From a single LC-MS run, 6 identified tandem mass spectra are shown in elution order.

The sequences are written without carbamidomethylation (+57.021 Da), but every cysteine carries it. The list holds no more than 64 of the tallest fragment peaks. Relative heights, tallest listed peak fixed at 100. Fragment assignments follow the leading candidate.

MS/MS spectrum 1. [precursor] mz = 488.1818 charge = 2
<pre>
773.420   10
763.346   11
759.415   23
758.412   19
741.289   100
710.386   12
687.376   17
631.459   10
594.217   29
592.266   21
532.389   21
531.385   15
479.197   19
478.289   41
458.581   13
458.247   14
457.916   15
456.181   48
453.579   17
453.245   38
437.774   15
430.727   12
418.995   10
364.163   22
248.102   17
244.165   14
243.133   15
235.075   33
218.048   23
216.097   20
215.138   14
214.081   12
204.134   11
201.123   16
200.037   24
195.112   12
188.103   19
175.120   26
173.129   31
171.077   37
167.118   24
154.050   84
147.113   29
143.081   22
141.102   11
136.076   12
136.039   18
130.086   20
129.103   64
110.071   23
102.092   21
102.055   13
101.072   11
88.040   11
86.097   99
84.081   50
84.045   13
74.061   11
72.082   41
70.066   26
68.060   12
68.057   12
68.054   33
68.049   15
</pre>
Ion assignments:
| m/z | ion |
|---|---|
| 147.113 | y1 |
| 204.134 | y2 |
| 364.163 | y3 |
| 479.197 | y4 |
| 594.217 | y5 |
| 741.289 | y6 |
| 235.075 | b2 |
| 129.103 | y1-18 |
| 130.086 | y1-17 |
| 171.077 | b2-64 |
| 456.181 | prec-64(2+) |
| 84.081 | K-17 immonium |
| 88.040 | D immonium |
Sequence: SM[Oxidation]FDDCGK (prob. 0.95)
Formula: C38H58N10O16S2
Monoisotopic mass: 974.3474 Da
Explained intensity: 31%

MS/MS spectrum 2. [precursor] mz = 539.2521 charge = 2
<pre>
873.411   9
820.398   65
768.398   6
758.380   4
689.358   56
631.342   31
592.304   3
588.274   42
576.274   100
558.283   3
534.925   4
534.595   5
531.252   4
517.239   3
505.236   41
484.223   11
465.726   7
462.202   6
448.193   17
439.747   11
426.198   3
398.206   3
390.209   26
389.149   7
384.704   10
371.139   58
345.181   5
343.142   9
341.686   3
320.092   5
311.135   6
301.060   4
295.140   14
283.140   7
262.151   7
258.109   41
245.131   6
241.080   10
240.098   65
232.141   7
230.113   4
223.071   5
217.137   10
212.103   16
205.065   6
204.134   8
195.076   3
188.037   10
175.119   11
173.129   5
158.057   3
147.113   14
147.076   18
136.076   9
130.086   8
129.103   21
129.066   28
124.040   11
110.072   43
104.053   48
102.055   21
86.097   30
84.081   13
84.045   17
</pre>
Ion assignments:
| m/z | ion |
|---|---|
| 175.119 | y1 |
| 262.151 | y2 |
| 390.209 | y3 |
| 505.236 | y4 |
| 576.274 | y5 |
| 689.358 | y6 |
| 345.181 | y6(2+) |
| 820.398 | y7 |
| 258.109 | b2 |
| 389.149 | b3 |
| 465.726 | y8-18(2+) |
| 240.098 | b2-18 |
| 241.080 | b2-17 |
| 371.139 | b3-18 |
| 484.223 | b4-18 |
| 102.055 | a1 |
| 230.113 | a2 |
| 217.137 | int(ML-28) |
| 245.131 | int(ML) |
| 84.045 | E-18 immonium |
| 86.097 | L/I immonium |
| 104.053 | M immonium |
Sequence: EQMLADQSR (prob. 0.90)
Formula: C42H72N14O17S
Monoisotopic mass: 1076.4921 Da
Explained intensity: 59%

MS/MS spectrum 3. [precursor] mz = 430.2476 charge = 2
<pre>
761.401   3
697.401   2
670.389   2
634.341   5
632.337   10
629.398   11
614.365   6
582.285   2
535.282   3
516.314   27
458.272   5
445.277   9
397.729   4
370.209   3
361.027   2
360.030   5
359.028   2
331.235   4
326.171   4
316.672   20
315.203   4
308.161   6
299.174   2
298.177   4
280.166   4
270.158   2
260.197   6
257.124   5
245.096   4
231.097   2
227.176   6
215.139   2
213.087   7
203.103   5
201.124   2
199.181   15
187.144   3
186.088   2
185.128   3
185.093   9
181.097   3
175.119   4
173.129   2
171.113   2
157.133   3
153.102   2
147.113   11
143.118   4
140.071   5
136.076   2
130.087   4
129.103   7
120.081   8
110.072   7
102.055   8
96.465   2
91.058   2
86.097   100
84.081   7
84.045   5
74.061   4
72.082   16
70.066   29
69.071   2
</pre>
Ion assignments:
| m/z | ion |
|---|---|
| 147.113 | y1 |
| 260.197 | y2 |
| 331.235 | y3 |
| 445.277 | y4 |
| 516.314 | y5 |
| 629.398 | y6 |
| 315.203 | y6(2+) |
| 231.097 | b2 |
| 129.103 | y1-18 |
| 130.087 | y1-17 |
| 213.087 | b2-18 |
| 326.171 | b3-18 |
| 582.285 | b6-18 |
| 102.055 | a1 |
| 203.103 | a2 |
| 157.133 | int(IA-28) |
| 185.128 | int(IA) |
| 186.088 | int(AN) |
| 187.144 | int(TI-28) |
| 215.139 | int(TI) |
| 257.124 | int(ANA) |
| 299.174 | int(IAN) |
| 370.209 | int(IANA) |
| 74.061 | T immonium |
| 84.045 | E-18 immonium |
| 84.081 | K-17 immonium |
| 86.097 | L/I immonium |
Sequence: ETIANALK (prob. 0.95)
Formula: C37H66N10O13
Monoisotopic mass: 858.4811 Da
Explained intensity: 54%

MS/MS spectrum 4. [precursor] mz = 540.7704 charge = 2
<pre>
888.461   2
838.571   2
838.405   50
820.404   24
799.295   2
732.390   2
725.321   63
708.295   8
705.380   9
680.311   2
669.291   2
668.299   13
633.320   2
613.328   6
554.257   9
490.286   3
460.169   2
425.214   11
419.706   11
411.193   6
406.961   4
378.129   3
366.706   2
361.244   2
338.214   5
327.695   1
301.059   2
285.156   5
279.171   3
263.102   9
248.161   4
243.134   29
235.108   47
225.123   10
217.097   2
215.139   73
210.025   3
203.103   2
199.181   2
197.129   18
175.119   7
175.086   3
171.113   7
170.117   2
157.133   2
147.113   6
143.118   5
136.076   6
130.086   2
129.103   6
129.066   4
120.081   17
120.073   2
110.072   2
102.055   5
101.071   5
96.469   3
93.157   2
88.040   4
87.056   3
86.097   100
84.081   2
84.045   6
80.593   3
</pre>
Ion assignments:
| m/z | ion |
|---|---|
| 175.119 | y1 |
| 425.214 | y3 |
| 554.257 | y4 |
| 668.299 | y5 |
| 725.321 | y6 |
| 838.405 | y7 |
| 419.706 | y7(2+) |
| 243.134 | b2 |
| 708.295 | y6-17 |
| 411.193 | y7-17(2+) |
| 225.123 | b2-18 |
| 102.055 | a1 |
| 215.139 | a2 |
| 143.118 | int(LG-28) |
| 171.113 | int(LG) |
| 285.156 | int(LGN) |
| 84.045 | E-18 immonium |
| 86.097 | L/I immonium |
| 87.056 | N immonium |
| 136.076 | Y immonium |
Sequence: EILGNESYR (prob. 0.95)
Formula: C46H73N13O17
Monoisotopic mass: 1079.5247 Da
Explained intensity: 65%
Probably co-isolated: DFDSQEITK/2 at m/z 541.75, with y1 147.113, y2 248.161, b2 263.102, y3 361.244, b3 378.129, y4 490.286, y6 705.380, y7 820.404

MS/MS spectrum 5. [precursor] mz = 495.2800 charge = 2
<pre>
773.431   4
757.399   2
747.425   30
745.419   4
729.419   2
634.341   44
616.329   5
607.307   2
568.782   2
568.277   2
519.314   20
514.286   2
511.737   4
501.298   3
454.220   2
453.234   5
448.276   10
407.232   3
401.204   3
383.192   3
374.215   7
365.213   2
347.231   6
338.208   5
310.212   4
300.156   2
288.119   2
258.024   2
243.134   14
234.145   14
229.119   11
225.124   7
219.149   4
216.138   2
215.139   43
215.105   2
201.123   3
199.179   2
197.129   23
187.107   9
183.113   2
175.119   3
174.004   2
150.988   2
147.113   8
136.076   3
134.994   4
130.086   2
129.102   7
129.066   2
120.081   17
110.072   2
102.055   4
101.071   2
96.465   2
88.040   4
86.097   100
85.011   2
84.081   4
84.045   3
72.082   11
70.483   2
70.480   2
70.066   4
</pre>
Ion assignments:
| m/z | ion |
|---|---|
| 147.113 | y1 |
| 234.145 | y2 |
| 347.231 | y3 |
| 448.276 | y4 |
| 519.314 | y5 |
| 634.341 | y6 |
| 747.425 | y7 |
| 374.215 | y7(2+) |
| 243.134 | b2 |
| 129.102 | y1-18 |
| 130.086 | y1-17 |
| 616.329 | y6-18 |
| 729.419 | y7-18 |
| 365.213 | y7-18(2+) |
| 225.124 | b2-18 |
| 338.208 | b3-18 |
| 453.234 | b4-18 |
| 102.055 | a1 |
| 215.139 | a2 |
| 183.113 | int(LS-18) |
| 201.123 | int(LS) |
| 229.119 | int(LD) |
| 288.119 | int(DAT) |
| 300.156 | int(LDA) |
| 401.204 | int(LDAT) |
| 84.045 | E-18 immonium |
| 84.081 | K-17 immonium |
| 86.097 | L/I immonium |
| 88.040 | D immonium |
Sequence: ELLDATLSK (prob. 0.99)
Formula: C43H76N10O16
Monoisotopic mass: 988.5441 Da
Explained intensity: 73%

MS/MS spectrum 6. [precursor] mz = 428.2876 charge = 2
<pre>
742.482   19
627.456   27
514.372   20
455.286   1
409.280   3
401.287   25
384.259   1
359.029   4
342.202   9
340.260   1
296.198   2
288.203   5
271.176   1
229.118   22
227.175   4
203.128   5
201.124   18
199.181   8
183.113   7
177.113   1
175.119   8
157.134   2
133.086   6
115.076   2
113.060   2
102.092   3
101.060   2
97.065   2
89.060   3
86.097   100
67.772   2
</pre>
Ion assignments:
| m/z | ion |
|---|---|
| 175.119 | y1 |
| 288.203 | y2 |
| 401.287 | y3 |
| 514.372 | y4 |
| 627.456 | y5 |
| 742.482 | y6 |
| 229.118 | b2 |
| 342.202 | b3 |
| 455.286 | b4 |
| 271.176 | y2-17 |
| 384.259 | y3-17 |
| 201.124 | a2 |
| 199.181 | int(LI-28) |
| 227.175 | int(LI) |
| 340.260 | int(LIL) |
| 86.097 | L/I immonium |
Sequence: LDLILIR (prob. 0.95)
Formula: C40H74N10O10
Monoisotopic mass: 854.5589 Da
Explained intensity: 86%

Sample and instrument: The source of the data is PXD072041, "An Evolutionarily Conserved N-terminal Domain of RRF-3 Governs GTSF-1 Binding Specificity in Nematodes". The study's record names Caenorhabditis briggsae and Pristionchus pacificus. The study tests whether the nematode GTSF-1 binds the RNA-dependent RNA polymerase RRF-3, rather than PIWI, across nematode species, and maps the binding domain. Immunoprecipitation with mass spectrometry of GTSF-1 from gravid adult lysates of C. briggsae and P. pacificus was compared with rabbit IgG control pull-downs or gtsf-1 deletion animals, with 4 biological replicates. Sample conditions: material: whole animals (gravid adults); genotype: wild type; treatment: IgG control (rabbit IgG); time: adult; extract: immunoprecipitation. The proteins underwent trypsin digestion. Mass spectrometer: Q Exactive Plus. Fragmentation method: HCD.